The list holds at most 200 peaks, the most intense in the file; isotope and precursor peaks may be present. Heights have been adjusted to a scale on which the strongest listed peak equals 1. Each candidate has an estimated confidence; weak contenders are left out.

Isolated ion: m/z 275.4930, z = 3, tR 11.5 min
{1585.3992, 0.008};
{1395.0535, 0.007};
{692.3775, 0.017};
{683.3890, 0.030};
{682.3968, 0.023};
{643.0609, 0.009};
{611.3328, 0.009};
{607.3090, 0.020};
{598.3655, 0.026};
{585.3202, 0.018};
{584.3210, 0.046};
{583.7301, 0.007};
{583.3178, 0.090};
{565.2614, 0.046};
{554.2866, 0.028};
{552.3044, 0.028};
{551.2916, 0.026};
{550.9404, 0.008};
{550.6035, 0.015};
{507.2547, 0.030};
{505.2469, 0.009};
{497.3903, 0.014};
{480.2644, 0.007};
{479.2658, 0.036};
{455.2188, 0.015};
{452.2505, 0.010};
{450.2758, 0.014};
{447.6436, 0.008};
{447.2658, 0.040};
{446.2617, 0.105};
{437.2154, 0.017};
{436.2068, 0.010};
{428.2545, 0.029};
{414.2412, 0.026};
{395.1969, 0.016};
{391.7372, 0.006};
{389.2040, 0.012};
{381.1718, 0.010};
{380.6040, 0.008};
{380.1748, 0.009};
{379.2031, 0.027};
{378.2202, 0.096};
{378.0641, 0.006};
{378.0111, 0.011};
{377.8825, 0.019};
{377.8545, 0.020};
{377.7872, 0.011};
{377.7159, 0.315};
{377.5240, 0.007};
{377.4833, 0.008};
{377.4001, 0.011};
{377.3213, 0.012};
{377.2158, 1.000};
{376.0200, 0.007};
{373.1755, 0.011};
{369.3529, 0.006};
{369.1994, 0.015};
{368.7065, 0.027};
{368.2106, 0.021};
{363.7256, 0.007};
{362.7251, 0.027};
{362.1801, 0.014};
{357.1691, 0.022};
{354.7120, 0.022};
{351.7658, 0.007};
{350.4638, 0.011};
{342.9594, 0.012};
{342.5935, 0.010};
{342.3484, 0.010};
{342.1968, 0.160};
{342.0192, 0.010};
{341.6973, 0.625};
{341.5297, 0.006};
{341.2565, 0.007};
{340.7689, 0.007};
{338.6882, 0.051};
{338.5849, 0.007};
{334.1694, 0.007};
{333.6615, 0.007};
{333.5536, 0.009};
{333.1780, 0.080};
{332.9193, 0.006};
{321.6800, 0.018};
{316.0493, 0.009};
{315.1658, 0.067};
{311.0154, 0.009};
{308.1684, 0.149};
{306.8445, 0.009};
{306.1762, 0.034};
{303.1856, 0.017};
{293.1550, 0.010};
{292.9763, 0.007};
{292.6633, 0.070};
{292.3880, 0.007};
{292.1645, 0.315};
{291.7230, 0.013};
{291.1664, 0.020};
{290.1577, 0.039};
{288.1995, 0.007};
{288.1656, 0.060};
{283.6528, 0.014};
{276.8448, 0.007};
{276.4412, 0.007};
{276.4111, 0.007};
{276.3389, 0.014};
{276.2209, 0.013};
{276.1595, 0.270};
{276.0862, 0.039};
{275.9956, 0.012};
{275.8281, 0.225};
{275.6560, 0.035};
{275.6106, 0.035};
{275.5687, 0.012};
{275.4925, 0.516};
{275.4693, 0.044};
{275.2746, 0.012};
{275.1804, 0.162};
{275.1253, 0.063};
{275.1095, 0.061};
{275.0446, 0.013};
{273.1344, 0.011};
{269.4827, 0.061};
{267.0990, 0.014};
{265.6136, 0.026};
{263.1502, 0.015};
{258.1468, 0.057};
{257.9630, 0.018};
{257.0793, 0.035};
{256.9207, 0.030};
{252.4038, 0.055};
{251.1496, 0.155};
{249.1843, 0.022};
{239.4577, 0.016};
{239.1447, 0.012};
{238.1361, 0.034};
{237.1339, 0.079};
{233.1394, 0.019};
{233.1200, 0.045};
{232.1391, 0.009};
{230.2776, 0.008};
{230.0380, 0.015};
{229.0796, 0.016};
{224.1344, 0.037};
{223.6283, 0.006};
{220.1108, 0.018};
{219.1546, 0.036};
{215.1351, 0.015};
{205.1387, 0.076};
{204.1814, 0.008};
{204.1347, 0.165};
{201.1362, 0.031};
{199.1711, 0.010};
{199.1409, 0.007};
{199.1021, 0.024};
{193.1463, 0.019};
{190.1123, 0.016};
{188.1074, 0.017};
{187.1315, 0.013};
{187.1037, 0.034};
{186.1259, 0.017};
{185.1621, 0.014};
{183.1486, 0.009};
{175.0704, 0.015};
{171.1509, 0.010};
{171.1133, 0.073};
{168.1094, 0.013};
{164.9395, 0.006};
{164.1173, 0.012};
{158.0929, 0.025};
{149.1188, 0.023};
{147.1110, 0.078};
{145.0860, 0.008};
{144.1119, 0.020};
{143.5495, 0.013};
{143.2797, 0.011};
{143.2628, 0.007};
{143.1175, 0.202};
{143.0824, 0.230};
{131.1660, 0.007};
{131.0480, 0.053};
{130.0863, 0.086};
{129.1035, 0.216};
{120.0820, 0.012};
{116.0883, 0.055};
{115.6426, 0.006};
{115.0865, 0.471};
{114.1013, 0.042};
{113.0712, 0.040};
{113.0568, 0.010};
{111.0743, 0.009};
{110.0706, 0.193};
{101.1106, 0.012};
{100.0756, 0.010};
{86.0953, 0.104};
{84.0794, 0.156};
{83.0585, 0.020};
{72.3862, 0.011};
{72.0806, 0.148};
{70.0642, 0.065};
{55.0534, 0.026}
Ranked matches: {"AAVHLEGK": "very strong, 99%"}
Monoisotopic mass: 823.4552 Da; Precursor error: +2.4 ppm; Share of listed intensity explained: 57%; Bond coverage: 7 of 7; Observed mass: 823.457 Da; Order not fixed by the main ion series: none
Peak labels:
m/z 72.0806: immonium V
m/z 86.0953: immonium L/I
m/z 110.0706: immonium H
m/z 111.0743: immonium H 13C
m/z 115.0865: a2+
m/z 116.0883: a2+ 13C
m/z 129.1035: y1-H2O+
m/z 130.0863: y1-NH3+
m/z 143.0824: b2+
m/z 143.1175: internal AV-CO
m/z 147.1110: y1+
m/z 171.1133: internal AV
m/z 186.1259: y2-H2O+
m/z 204.1347: y2+
m/z 237.1339: internal VH
m/z 251.1496: internal HL
m/z 275.4925: p+++
m/z 283.6528: y5-NH3++
m/z 292.1645: y5++
m/z 292.6633: y5++ 13C
m/z 315.1658: y3-H2O+
m/z 333.1780: y3+
m/z 341.6973: y6++
m/z 342.1968: y6++ 13C
m/z 368.2106: y7-H2O++
m/z 368.7065: y7-NH3++
m/z 377.2158: y7++
m/z 379.2031: b4+
m/z 428.2545: y4-H2O+
m/z 437.2154: internal HLEG
m/z 446.2617: y4+
m/z 447.2658: y4+ 13C
m/z 479.2658: internal VHLE
m/z 480.2644: internal VHLE 13C
m/z 583.3178: y5+
m/z 584.3210: y5+ 13C
m/z 585.3202: y5+ 13C2
m/z 682.3968: y6+

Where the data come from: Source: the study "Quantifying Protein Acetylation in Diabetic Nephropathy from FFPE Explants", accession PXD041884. Material from Homo sapiens was analysed. The sample: material: kidney explant tissue (formalin-fixed paraffin-embedded); clinical group: diabetic kidney disease. Proteins were digested with trypsin. The instrument was 6550 iFunnel Q-TOF LC/MS, and the fragmentation method was CID.